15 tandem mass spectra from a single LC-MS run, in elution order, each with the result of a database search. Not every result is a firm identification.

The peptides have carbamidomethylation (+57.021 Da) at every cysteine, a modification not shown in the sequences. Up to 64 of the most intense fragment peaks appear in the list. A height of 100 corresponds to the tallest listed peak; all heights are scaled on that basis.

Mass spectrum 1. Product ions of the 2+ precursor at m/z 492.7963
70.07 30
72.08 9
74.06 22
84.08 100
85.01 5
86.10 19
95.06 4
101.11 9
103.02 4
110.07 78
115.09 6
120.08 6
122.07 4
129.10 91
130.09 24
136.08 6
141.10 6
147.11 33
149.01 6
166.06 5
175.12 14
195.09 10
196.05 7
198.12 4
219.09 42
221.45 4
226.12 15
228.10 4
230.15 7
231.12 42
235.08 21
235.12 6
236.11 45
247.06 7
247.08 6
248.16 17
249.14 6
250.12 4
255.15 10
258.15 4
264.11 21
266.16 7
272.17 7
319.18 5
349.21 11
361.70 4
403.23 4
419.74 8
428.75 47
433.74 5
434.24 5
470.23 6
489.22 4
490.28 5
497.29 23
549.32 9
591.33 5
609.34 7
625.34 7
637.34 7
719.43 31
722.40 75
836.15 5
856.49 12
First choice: KHGISLTTK (confidence 99%)
Calculated monoisotopic mass: 983.5764 Da | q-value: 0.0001 | Organism: Kuenenia stuttgartiensis | Measured neutral mass: 983.578 Da
Assignments:
74.06,imm T
84.08,imm K-NH3
86.10,imm L/I
101.11,a1
110.07,imm H
129.10,y1-H2O
130.09,y1-NH3
147.11,y1
230.15,y2-H2O
248.16,y2
249.14,b2-NH3
258.15,int. GIS
266.16,b2
349.21,y3
419.74,b8²⁺
428.75,y8²⁺
549.32,y5
719.43,y7
856.49,y8

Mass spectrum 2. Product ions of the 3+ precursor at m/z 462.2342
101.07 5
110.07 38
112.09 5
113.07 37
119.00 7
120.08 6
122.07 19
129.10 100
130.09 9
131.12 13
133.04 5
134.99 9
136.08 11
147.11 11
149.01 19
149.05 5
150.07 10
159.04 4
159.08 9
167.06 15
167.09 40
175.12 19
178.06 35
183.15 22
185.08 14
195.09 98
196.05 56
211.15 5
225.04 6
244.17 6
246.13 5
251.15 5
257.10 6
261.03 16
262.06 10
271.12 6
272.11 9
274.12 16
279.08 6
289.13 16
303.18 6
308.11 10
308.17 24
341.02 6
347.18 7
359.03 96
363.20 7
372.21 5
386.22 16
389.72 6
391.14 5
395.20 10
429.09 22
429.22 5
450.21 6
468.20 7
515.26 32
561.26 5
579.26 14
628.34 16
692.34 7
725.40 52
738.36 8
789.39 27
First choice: GHLCKPIEM[Oxidation]QR (confidence 99%)
Calculated monoisotopic mass: 1383.6751 Da | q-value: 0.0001 | Organism: Kuenenia stuttgartiensis | Measured neutral mass: 1383.681 Da
Assignments:
101.07,imm Q
110.07,imm H
112.09,imm R-NH3
133.04,imm C(cam)
167.09,a2
175.12,y1
195.09,b2
303.18,y2
308.17,b3
347.18,b6²⁺
363.20,y6-CH4SO²⁺
386.22,y3-CH4SO
395.20,y6²⁺
450.21,y3
468.20,b4
515.26,y4-CH4SO
579.26,y4
628.34,y5-CH4SO
692.34,y5
725.40,y6-CH4SO
789.39,y6

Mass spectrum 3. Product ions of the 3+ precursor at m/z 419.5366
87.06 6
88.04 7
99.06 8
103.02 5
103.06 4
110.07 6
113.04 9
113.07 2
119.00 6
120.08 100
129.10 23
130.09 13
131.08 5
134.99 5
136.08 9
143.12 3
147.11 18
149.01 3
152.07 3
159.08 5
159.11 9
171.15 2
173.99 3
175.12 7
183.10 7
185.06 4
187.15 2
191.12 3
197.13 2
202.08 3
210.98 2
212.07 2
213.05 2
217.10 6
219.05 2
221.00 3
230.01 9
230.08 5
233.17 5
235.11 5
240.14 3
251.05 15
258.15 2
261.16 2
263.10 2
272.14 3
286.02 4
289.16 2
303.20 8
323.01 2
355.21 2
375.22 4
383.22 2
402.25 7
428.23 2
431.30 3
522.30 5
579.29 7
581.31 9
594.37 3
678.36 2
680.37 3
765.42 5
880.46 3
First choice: FDNDGNYKGVK (confidence 99%)
Calculated monoisotopic mass: 1255.5833 Da | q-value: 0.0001 | Organism: Kuenenia stuttgartiensis | Measured neutral mass: 1255.588 Da
Assignments:
87.06,imm N
88.04,imm D
120.08,imm F
129.10,y1-H2O
130.09,y1-NH3
136.08,imm Y
147.11,y1
202.08,int. DN-CO
230.08,int. DN
235.11,a2
263.10,b2
303.20,y3
383.22,y7²⁺
431.30,y4
594.37,y5
765.42,y7
880.46,y8

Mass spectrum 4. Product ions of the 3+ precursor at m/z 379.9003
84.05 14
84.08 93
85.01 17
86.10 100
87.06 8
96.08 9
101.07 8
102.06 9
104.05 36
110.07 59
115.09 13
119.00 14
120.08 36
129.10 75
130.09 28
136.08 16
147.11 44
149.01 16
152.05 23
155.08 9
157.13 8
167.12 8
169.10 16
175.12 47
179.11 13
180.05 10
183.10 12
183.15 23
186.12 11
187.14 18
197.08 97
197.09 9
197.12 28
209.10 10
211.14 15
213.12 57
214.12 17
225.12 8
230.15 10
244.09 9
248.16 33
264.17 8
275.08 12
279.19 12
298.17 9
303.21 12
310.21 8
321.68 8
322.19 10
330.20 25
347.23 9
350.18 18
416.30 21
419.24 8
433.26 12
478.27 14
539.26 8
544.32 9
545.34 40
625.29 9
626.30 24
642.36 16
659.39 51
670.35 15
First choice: KLHAPLVMTK (confidence 90%)
Calculated monoisotopic mass: 1136.6740 Da | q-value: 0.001 | Organism: Kuenenia stuttgartiensis | Measured neutral mass: 1136.679 Da
Assignments:
84.08,imm K-NH3
86.10,imm L/I
104.05,imm M
110.07,imm H
129.10,y1-H2O
130.09,y1-NH3
147.11,y1
230.15,y2-H2O
248.16,y2
310.21,int. PLV
322.19,int. LHA
419.24,int. LHAP
433.26,b4-NH3
478.27,y4

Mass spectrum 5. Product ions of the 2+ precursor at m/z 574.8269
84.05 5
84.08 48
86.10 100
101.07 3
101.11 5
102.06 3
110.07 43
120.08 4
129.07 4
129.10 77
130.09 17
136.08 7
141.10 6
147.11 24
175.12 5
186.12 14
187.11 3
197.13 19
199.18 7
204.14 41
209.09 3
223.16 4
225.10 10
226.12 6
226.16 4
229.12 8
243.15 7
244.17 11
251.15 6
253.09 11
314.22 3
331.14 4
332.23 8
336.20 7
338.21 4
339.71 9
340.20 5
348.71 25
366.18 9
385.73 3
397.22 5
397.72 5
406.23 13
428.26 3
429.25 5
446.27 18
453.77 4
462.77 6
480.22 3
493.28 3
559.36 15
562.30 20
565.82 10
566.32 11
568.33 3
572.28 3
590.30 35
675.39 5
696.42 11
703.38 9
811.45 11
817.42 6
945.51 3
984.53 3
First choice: [Gln->pyro-Glu]-QIIDHINKGK (confidence 99%)
Calculated monoisotopic mass: 1147.6350 Da | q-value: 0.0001 | Organism: Kuenenia stuttgartiensis | Measured neutral mass: 1147.639 Da
Assignments:
84.05,a1
84.08,imm K-NH3
86.10,imm L/I
101.07,imm Q
101.11,imm K
110.07,imm H
129.10,y1-H2O
130.09,y1-NH3
147.11,y1
186.12,y2-H2O
187.11,y2-NH3
197.13,a2
204.14,y2
223.16,int. HI-CO
225.10,int. DH-CO
229.12,int. ID
243.15,int. NK
251.15,int. HI
253.09,int. DH
314.22,y3-H2O
332.23,y3
338.21,b3
348.71,y6²⁺
366.18,int. IDH
397.22,y7-H2O²⁺
406.23,y7²⁺
428.26,y4-H2O
429.25,y4-NH3
446.27,y4
453.77,y8-H2O²⁺
462.77,y8²⁺
480.22,int. DHIN
559.36,y5
562.30,a5
565.82,parent-H2O²⁺
566.32,parent-H2O²⁺ 13C
572.28,b5-H2O
590.30,b5
675.39,a6
696.42,y6
703.38,b6
811.45,y7
817.42,b7
945.51,b8
984.53,b9-H2O

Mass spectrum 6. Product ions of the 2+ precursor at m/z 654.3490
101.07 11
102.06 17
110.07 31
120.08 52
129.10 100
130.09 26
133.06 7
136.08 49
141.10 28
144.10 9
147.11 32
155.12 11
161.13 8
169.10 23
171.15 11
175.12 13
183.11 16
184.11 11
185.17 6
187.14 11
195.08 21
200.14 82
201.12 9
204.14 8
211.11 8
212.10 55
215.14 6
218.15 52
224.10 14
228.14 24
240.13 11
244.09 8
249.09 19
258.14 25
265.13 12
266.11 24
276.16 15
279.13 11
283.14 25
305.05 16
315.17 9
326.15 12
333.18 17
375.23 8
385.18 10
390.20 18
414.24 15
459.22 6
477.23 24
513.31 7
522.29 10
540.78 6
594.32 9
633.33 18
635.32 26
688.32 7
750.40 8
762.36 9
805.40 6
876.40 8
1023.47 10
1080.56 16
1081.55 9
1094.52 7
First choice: NLSDKEVFVEK (confidence 99%)
Calculated monoisotopic mass: 1306.6769 Da | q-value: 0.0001 | Measured neutral mass: 1306.683 Da
Assignments:
102.06,imm E
120.08,imm F
129.10,y1-H2O
130.09,y1-NH3
147.11,y1
200.14,a2
211.11,b2-NH3
228.14,b2
258.14,y2-H2O
276.16,y2
315.17,b3
375.23,y3
522.29,y4
540.78,y9²⁺
750.40,y6
1080.56,y9

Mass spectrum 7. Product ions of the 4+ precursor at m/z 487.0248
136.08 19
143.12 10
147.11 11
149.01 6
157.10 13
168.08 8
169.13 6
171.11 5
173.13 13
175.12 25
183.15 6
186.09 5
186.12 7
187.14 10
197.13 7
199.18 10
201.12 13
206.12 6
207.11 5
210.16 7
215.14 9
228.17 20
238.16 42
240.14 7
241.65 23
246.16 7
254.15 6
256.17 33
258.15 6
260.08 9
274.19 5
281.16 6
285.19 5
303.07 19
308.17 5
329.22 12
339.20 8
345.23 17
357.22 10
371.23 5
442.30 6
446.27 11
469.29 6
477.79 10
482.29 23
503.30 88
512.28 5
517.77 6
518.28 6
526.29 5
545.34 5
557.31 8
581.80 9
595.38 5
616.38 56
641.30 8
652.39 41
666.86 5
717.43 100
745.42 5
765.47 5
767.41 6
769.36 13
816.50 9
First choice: QGIIGERPSNQIGIHAVR (confidence 99%)
Calculated monoisotopic mass: 1944.0653 Da | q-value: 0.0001 | Organism: Kuenenia stuttgartiensis | Measured neutral mass: 1944.070 Da
Assignments:
168.08,b2-H2O
175.12,y1
186.09,b2
241.65,y4²⁺
274.19,y2
281.16,b3-H2O
308.17,int. GIH
345.23,y3
482.29,y4
517.77,b10-H2O²⁺
518.28,b10-H2O²⁺ 13C
581.80,b11-H2O²⁺
595.38,y5
652.39,y6
666.86,b13-H2O²⁺
765.47,y7
767.41,y14²⁺

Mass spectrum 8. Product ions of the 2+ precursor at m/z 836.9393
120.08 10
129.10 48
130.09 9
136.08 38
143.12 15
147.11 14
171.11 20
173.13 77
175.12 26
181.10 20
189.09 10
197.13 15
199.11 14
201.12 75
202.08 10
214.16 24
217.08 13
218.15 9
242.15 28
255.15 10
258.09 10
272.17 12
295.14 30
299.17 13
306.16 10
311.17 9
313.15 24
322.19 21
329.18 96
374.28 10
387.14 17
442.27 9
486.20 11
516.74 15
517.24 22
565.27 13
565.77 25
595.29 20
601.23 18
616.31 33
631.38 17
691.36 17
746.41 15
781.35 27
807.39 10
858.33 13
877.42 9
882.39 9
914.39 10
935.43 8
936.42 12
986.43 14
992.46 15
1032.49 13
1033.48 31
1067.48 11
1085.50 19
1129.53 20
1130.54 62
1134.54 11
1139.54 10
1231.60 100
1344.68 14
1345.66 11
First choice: SLQLPCEVDQEKVK (confidence 99%)
Calculated monoisotopic mass: 1671.8502 Da | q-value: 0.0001 | Measured neutral mass: 1671.864 Da
Assignments:
129.10,y1-H2O
130.09,y1-NH3
147.11,y1
173.13,a2
201.12,b2
311.17,b3-H2O
329.18,b3
374.28,y3
387.14,int. PCE
442.27,b4
486.20,int. PCEV
601.23,int. PCEVD
616.31,y10²⁺
631.38,y5
746.41,y6
1134.54,y9
1231.60,y10
1344.68,y11

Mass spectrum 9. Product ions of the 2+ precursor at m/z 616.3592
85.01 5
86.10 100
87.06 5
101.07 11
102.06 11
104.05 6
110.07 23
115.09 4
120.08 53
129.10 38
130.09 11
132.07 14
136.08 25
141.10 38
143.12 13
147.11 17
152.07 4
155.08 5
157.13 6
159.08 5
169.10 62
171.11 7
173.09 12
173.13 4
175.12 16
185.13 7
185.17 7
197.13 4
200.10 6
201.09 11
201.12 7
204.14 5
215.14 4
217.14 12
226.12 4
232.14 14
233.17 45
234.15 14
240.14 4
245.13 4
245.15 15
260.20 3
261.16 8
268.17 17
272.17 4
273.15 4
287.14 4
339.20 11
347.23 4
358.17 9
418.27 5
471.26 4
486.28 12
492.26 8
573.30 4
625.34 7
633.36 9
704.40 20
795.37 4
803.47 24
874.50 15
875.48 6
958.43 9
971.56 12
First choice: FIPAVATNAISK (confidence 99%)
Calculated monoisotopic mass: 1230.6972 Da | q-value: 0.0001 | Organism: Kuenenia stuttgartiensis | Measured neutral mass: 1230.704 Da
Assignments:
86.10,imm L/I
87.06,imm N
120.08,imm F
129.10,y1-H2O
130.09,y1-NH3
141.10,int. PA-CO
143.12,int. AV-CO
147.11,y1
155.08,int. AT-H2O
157.13,int. AI-CO
169.10,int. PA
171.11,int. AV
173.09,int. AT
173.13,int. IS-CO
185.13,int. AI
201.12,int. IS
233.17,a2
234.15,y2
261.16,b2
268.17,int. PAV
287.14,int. ATN
339.20,int. PAVA
347.23,y3
358.17,int. ATNA
418.27,y4
486.28,y10²⁺
633.36,y6
704.40,y7
803.47,y8
874.50,y9
971.56,y10

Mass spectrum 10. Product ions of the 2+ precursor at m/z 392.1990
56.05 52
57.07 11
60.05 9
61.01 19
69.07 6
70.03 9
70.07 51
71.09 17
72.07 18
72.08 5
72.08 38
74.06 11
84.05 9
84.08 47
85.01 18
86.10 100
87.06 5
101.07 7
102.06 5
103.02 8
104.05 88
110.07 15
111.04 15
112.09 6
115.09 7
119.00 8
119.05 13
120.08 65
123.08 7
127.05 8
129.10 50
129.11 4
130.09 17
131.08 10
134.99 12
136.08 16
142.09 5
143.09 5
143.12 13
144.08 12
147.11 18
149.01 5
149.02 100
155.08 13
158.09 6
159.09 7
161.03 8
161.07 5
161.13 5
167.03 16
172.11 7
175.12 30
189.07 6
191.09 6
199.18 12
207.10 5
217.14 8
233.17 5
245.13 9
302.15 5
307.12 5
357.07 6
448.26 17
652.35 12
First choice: MGFGPFK (confidence 90%)
Calculated monoisotopic mass: 782.3785 Da | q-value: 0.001 | Organism: Kuenenia stuttgartiensis | Measured neutral mass: 782.383 Da
Assignments:
70.07,imm P
84.08,imm K-NH3
104.05,imm M
120.08,imm F
129.10,y1-H2O
130.09,y1-NH3
147.11,y1
161.07,a2
189.07,b2
302.15,int. FGP
448.26,y4
652.35,y6

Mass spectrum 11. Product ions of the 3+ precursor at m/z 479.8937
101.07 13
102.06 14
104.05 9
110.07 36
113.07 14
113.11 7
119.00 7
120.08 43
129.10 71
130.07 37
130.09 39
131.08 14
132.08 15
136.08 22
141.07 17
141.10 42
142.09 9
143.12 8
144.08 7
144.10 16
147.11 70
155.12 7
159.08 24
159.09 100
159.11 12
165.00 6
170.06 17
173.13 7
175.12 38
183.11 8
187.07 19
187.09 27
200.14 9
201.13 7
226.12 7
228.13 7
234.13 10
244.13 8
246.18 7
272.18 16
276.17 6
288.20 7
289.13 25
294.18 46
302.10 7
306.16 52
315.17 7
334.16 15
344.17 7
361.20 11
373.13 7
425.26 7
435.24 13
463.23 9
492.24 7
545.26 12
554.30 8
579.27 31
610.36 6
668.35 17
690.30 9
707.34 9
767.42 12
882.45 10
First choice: KDETAWQSMWR (confidence 99%)
Calculated monoisotopic mass: 1436.6507 Da | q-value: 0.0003 | Measured neutral mass: 1436.659 Da
Assignments:
101.07,imm Q
102.06,imm E
104.05,imm M
159.09,imm W
175.12,y1
187.09,b3²⁺
226.12,b2-H2O
244.13,b2
344.17,y2-NH3
361.20,y2
492.24,y3
545.26,b5
579.27,y4
690.30,y5-NH3
707.34,y5
Apparently also in the isolation window: LWADADVNEHLR/3 at m/z 480.24, with y2 288.20, y3 425.26, y4 554.30, y5 668.35, y6 767.42, y7 882.45

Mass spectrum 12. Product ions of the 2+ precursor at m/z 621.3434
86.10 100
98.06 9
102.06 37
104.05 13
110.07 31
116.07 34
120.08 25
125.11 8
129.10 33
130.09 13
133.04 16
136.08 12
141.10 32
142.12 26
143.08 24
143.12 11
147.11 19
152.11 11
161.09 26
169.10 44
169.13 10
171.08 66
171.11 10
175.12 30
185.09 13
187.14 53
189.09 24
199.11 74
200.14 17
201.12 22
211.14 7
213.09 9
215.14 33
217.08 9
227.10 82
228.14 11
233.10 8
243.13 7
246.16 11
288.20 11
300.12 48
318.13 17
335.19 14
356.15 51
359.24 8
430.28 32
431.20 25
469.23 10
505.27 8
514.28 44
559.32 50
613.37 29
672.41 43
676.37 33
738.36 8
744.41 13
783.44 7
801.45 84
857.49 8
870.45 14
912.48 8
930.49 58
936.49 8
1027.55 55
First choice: LTPEEIEALAR (confidence 99%)
Calculated monoisotopic mass: 1240.6663 Da | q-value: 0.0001 | Organism: Kuenenia stuttgartiensis | Measured neutral mass: 1240.672 Da
Assignments:
86.10,imm L/I
102.06,imm E
175.12,y1
187.14,a2
215.14,b2
246.16,y2
356.15,int. PEE
359.24,y3
430.28,y4
469.23,int. PEEI
505.27,y9-H2O²⁺
514.28,y9²⁺
559.32,y5
672.41,y6
783.44,y7-H2O
801.45,y7
912.48,y8-H2O
930.49,y8
1027.55,y9

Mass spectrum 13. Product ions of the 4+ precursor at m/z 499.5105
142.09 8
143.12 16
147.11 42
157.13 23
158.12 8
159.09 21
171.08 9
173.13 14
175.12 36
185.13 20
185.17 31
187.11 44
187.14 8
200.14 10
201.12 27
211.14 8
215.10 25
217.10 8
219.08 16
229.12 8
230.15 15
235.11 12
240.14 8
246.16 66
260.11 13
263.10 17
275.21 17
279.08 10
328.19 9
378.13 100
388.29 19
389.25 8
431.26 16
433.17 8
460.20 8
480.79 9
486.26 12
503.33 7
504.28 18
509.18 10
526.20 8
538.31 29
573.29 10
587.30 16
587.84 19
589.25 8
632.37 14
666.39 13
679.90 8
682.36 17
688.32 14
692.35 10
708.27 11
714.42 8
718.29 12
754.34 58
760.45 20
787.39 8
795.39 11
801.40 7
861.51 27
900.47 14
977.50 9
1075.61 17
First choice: FDDMQALVDVTKEDIKK (confidence 99%)
Calculated monoisotopic mass: 1994.0030 Da | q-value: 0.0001 | Organism: Kuenenia stuttgartiensis | Measured neutral mass: 1994.013 Da
Assignments:
147.11,y1
235.11,a2
263.10,b2
275.21,y2
328.19,int. LVD
378.13,b3
388.29,y3
431.26,y7²⁺
480.79,y8²⁺
486.26,int. KEDI
503.33,y4
509.18,b4
538.31,y9²⁺
587.84,y10²⁺
632.37,y5
679.90,y12²⁺
708.27,b6
760.45,y6
861.51,y7
1075.61,y9

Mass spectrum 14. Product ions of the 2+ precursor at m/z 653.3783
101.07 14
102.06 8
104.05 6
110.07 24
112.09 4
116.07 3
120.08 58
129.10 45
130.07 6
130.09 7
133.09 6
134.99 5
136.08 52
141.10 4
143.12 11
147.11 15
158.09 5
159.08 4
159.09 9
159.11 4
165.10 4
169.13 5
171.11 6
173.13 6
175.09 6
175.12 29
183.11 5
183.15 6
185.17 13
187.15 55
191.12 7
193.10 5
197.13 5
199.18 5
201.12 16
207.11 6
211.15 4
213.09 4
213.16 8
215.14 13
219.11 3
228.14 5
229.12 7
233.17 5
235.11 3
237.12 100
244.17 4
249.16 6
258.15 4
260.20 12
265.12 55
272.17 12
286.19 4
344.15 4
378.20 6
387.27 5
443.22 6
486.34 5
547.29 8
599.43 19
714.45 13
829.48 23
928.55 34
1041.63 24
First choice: TYIVDDLVLVR (confidence 99%)
Calculated monoisotopic mass: 1304.7340 Da | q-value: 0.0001 | Organism: Kuenenia stuttgartiensis | Measured neutral mass: 1304.742 Da
Assignments:
112.09,imm R-NH3
136.08,imm Y
158.09,y1-NH3
175.12,y1
185.17,int. IV-CO
201.12,int. DL-CO
213.16,int. IV
229.12,int. DL
237.12,a2
265.12,b2
344.15,int. DDL
378.20,b3
387.27,y3
443.22,int. IVDD
486.34,y4
599.43,y5
714.45,y6
829.48,y7
928.55,y8
1041.63,y9

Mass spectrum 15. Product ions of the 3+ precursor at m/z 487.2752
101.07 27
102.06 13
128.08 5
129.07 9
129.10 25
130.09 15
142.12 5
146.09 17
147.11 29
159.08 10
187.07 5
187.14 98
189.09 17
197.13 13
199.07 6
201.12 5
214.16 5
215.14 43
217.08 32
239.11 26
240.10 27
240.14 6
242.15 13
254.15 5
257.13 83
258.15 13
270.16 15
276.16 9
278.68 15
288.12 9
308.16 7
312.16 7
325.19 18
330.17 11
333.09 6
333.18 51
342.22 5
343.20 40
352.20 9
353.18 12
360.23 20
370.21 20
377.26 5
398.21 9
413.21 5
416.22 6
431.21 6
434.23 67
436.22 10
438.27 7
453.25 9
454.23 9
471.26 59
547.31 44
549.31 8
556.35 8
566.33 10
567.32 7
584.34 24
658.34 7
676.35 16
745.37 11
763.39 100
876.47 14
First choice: TIQQIISELTGEK (confidence 80%); TIQQIISEITGEK (confidence 15%)
Mass alone cannot separate the I and L versions.
Measured neutral mass: 1458.804 Da
Assignments, taking the likeliest candidate:
101.07,imm Q
102.06,imm E
129.10,y1-H2O
130.09,y1-NH3
147.11,y1
159.08,int. TG
187.07,int. GE
187.14,a2
189.09,int. SE-CO
197.13,b2-H2O
199.07,int. SE-H2O
201.12,int. IS
214.16,int. IQ-CO
215.14,b2
217.08,int. SE
242.15,int. IQ
257.13,int. QQ
276.16,y2
288.12,int. TGE
325.19,b3-H2O
330.17,y6-NH3²⁺
333.18,y3
343.20,b3
370.21,int. IQQ
416.22,y4-H2O
431.21,int. SELT
434.23,y4
453.25,b4-H2O
454.23,b4-NH3
471.26,b4
547.31,y5
556.35,a5
566.33,b5-H2O
567.32,b5-NH3
584.34,b5
658.34,y6-H2O
676.35,y6
745.37,y7-H2O
763.39,y7
876.47,y8

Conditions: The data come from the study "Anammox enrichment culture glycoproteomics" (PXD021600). Species listed for the study: Candidatus Kuenenia stuttgartensis and Candidatus Brocadia sapporoensis. Sample conditions: material: enrichment culture biomass. Proteolytic enzyme: trypsin. The fragmentation method was HCD, and the measurements were made on Q Exactive.